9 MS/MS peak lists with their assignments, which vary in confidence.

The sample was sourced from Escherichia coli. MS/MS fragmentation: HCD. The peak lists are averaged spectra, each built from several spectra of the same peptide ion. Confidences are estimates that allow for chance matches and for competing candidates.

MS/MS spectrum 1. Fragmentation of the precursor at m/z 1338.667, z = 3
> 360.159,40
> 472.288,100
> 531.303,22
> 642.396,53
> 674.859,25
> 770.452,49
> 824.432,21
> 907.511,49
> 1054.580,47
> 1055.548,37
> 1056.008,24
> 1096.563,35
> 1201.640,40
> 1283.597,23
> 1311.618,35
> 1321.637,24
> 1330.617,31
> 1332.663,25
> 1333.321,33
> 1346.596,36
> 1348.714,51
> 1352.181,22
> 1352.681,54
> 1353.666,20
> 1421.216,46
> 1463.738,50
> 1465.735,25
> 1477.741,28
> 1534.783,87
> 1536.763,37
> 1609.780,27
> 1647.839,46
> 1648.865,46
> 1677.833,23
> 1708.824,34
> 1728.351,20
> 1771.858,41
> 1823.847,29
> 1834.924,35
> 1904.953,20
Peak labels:
mz,ion
472.288,y4
1534.783,y13
1352.681,y24^2 M+1
642.396,y6
1348.714,y11
1463.738,y12
770.452,y7
907.511,y8
1054.580,y9
1647.839,y14
1648.865,y14 M+1
1771.858,b32^2
1201.640,y10
360.159,b3
1311.618,b12
1708.824,b16
1823.847,b17
1609.780,b15
674.859,y11^2
1332.663,parent-H2O^3
1352.181,y24^2
824.432,y14^2
1904.953,y16
Sequence: VEMLSTGDEVLHGQIVDTNAAWLADFFFHQGLPLSR (prob. 90%)
Elemental formula: C182H273N47O54S
Monoisotopic mass: 4012.9782 Da
Bonds covered: 16 of 35
From protein: NMN amidohydrolase-like protein YfaY (yfaY, P77808)

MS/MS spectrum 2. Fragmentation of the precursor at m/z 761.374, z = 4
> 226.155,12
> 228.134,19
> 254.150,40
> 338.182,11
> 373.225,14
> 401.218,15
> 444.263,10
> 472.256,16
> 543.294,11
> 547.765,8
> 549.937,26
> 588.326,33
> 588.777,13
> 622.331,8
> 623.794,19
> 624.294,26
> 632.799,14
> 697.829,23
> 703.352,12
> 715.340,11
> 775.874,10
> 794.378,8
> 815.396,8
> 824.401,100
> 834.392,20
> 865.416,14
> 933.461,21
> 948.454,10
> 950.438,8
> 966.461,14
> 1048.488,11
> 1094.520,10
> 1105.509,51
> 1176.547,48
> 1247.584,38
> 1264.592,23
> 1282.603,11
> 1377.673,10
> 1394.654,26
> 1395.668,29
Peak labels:
mz,ion
824.401,y15^2
1105.509,y9
1176.547,y10
254.150,internal PGV
1247.584,y11
588.326,y4
1395.668,y12 M+1
624.294,y11^2
549.937,y15^3
1394.654,y12
1264.592,b13-H2O
697.829,y12^2
933.461,y7
834.392,y6
228.134,b2
472.256,internal PGVFA
401.218,internal PGVF
632.799,b13-H2O^2
966.461,b10
865.416,b9
588.777,y10^2
703.352,y5
543.294,internal PGVFAA
1048.488,y8
1282.603,b13
338.182,y2
1377.673,b14-H2O
775.874,y14^2
1094.520,b11
948.454,b10-H2O
547.765,b11^2
622.331,b6
815.396,y15-H2O^2
794.378,b8
Sequence: VQSGIHGN[Deamidated]ATQTSIPGVFAAGDVMDHIYR (prob. 99%)
Elemental formula: C132H204N38O43S
Monoisotopic mass: 3041.4665 Da
Bonds covered: 19 of 28
From protein: Thioredoxin reductase (trxB, P0A9P4)

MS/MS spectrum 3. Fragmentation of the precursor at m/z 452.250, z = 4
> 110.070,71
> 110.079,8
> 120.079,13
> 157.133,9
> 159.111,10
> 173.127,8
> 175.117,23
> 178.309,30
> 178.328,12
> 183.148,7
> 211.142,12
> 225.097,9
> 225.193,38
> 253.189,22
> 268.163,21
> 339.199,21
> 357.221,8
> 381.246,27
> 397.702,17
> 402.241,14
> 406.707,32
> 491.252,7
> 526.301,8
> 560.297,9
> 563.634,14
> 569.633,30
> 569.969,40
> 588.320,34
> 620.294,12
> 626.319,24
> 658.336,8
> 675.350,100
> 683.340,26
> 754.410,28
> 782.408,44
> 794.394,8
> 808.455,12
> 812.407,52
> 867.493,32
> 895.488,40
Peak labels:
mz,ion
675.350,y5
110.070,H immonium
812.407,y6
782.408,b8
569.969,y15^3 M+1
588.320,y4
406.707,y6^2
569.633,y15^3
754.410,a8
175.117,y1
397.702,y6-H2O^2
402.241,y3
159.111,a2
225.097,internal HS
794.394,y6-H2O
357.221,internal SLR
Sequence: VSLRPGDGVIHSWLNR (prob. 90%)
Elemental formula: C80H128N26O22
Monoisotopic mass: 1804.9696 Da
Bonds covered: 7 of 15
From protein: Aconitate hydratase B (acnB, P36683)

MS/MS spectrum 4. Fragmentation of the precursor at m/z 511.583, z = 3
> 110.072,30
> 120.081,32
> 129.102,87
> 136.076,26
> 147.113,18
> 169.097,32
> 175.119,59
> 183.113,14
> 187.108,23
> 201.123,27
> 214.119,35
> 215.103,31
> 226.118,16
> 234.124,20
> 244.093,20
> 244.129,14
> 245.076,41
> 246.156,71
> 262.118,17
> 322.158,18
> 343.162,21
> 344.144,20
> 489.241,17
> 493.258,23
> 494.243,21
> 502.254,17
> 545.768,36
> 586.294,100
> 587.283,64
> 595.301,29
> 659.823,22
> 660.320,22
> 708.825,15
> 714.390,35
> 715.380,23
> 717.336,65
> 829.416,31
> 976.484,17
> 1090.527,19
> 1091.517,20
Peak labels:
mz,ion
586.294,y5
246.156,y2
717.336,y12^2
175.119,y1
245.076,internal N[Deamidated]E
545.768,y9^2
714.390,y6
214.119,internal VN
120.081,F immonium
215.103,b2
829.416,y7
595.301,y10^2
187.108,a2
660.320,y11^2 M+1
659.823,y11^2
343.162,internal EVN
234.124,internal NF-CO
1091.517,y9 M+1
244.093,internal EN
344.144,b3
1090.527,y9
976.484,y8
262.118,internal NF
489.241,y4
708.825,y12-NH3^2
244.129,internal DK
Sequence: VN[Deamidated]EVNFDKPENAR (prob. 99%)
Elemental formula: C65H101N19O24
Monoisotopic mass: 1531.7267 Da
Bonds covered: 11 of 12
From protein: Transcription termination factor Rho (rho, P0AG30)

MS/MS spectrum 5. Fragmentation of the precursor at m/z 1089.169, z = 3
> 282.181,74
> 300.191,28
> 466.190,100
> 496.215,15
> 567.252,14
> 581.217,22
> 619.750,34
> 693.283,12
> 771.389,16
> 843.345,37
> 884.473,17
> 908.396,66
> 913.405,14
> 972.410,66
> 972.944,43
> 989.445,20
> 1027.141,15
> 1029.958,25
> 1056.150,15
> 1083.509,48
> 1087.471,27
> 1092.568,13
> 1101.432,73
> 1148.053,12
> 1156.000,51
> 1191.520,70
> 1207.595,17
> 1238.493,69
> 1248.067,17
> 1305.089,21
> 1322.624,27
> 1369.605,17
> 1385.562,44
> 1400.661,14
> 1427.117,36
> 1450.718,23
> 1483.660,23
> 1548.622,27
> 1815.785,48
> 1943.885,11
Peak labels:
mz,ion
466.190,y3
282.181,b3-H2O
1101.432,y8
1191.520,y19^2
1238.493,y9
908.396,y14^2
1156.000,y18^2
1815.785,y14
1385.562,y10
843.345,y6
1427.117,y23^2
619.750,y9^2
300.191,b3
1087.471,y17^2
1548.622,y11
1322.624,b12
1029.958,y16^2
1450.718,b13
1483.660,y24^2
581.217,y4
1305.089,y21^2
989.445,y24^3
1207.595,b11
1248.067,y20^2
884.473,b8
1369.605,y22^2
771.389,b7
496.215,internal HDDK
1056.150,y26^3
1027.141,y25^3
1400.661,b24^2
1092.568,b10
693.283,y10^2
1943.885,y15
Sequence: VSILDENIAHDDKPGLYFHEEYVDMC[Carbamidomethyl]R (prob. 99%)
Elemental formula: C143H213N37O47S2
Monoisotopic mass: 3264.4856 Da
Bonds covered: 20 of 26
From protein: Threonine--tRNA ligase (thrS, P0A8M3)

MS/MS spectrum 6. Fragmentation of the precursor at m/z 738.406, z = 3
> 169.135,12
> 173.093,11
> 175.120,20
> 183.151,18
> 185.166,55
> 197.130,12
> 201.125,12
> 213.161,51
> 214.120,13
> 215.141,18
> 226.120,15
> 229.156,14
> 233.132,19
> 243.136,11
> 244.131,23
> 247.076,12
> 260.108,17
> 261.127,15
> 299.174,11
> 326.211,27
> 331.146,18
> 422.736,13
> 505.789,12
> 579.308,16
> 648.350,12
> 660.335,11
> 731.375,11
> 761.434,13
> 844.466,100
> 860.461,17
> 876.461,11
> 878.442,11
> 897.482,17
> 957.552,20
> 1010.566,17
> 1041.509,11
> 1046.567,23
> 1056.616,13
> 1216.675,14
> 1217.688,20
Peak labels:
mz,ion
844.466,y7
185.166,a2
213.161,b2
244.131,internal DK
957.552,y8
233.132,internal LM[Oxidation]-CO
260.108,internal QM
1010.566,b10
897.482,b9
579.308,b11^2
261.127,internal LM[Oxidation]
214.120,internal VN
422.736,y7^2
1056.616,y9
505.789,b10^2
Sequence: VLVNDKGGNLM[Oxidation]VLPLDQMLK (prob. 90%)
Elemental formula: C97H169N25O29S2
Monoisotopic mass: 2212.1959 Da
Bonds covered: 6 of 19
From protein: Modulator of FtsH protease HflK (hflK, P0ABC7)

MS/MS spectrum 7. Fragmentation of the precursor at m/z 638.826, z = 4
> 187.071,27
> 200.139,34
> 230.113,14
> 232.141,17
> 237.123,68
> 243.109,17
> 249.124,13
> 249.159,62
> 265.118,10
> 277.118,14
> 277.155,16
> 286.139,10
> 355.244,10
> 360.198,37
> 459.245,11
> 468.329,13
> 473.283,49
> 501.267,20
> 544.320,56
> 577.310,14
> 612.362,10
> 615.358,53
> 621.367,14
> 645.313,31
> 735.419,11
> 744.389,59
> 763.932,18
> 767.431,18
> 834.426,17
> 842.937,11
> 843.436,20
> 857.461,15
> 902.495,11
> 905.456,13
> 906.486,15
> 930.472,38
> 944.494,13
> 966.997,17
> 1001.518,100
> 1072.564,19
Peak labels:
mz,ion
237.123,a2
200.139,y2-H2O
966.997,y17^2
902.495,y8
265.118,b2
Sequence: TYNGALGVDIHEKDHPTILEMAK (prob. 60%)

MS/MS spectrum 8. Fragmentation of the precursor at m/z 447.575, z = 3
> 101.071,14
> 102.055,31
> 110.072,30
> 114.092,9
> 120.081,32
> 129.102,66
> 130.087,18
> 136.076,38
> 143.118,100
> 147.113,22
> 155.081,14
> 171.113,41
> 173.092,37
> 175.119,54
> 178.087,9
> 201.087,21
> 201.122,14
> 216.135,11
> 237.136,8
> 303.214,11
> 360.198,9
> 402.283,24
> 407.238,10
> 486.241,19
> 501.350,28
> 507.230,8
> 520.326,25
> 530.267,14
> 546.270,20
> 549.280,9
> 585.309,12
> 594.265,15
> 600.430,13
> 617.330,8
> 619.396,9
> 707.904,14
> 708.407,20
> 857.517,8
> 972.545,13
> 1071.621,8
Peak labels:
mz,ion
175.119,y1
110.072,H immonium
520.326,b5
594.265,y5
530.267,y5-CH4SO
101.071,Q immonium
407.238,b4
360.198,y3
619.396,b6
237.136,b2
507.230,y4
Sequence: VHGLLVQSM[Oxidation]ANR (prob. 99%)
Elemental formula: C56H97N19O17S
Monoisotopic mass: 1339.7031 Da
Bonds covered: 8 of 11
From protein: Peptidyl-lysine N-acetyltransferase PatZ (patZ, P76594)

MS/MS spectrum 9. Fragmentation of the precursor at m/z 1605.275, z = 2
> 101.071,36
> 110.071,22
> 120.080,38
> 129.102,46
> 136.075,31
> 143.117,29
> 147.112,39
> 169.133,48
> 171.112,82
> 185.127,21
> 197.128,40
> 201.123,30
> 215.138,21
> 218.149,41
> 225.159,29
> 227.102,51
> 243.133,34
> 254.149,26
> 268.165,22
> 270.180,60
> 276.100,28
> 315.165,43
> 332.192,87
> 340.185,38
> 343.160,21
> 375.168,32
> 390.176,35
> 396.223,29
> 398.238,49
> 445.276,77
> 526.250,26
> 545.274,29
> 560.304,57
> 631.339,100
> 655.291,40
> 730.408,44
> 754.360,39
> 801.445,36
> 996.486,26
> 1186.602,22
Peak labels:
mz,ion
631.339,y6
332.192,y3
171.112,b2
445.276,y4
270.180,b3
560.304,y5
169.133,internal PV-CO
129.102,y1-H2O
730.408,y7
315.165,y3-NH3
218.149,y2
197.128,internal PV
147.112,y1
120.080,F immonium
101.071,Q immonium
801.445,y8
375.168,internal VGAM[Oxidation]
136.075,Y immonium
201.123,y2-NH3
396.223,internal PVAQ
143.117,a2
276.100,internal GAM[Oxidation]
254.149,internal GPV
1186.602,y12
268.165,internal PVA
343.160,internal DIN
Sequence: VAVVGAM[Oxidation]SGPVAQYGDQEFTGAEQAVADINAK (prob. 90%)
Elemental formula: C138H217N37O49S
Monoisotopic mass: 3208.5347 Da
Bonds covered: 11 of 31
From protein: Leu/Ile/Val-binding protein (livJ, P0AD96)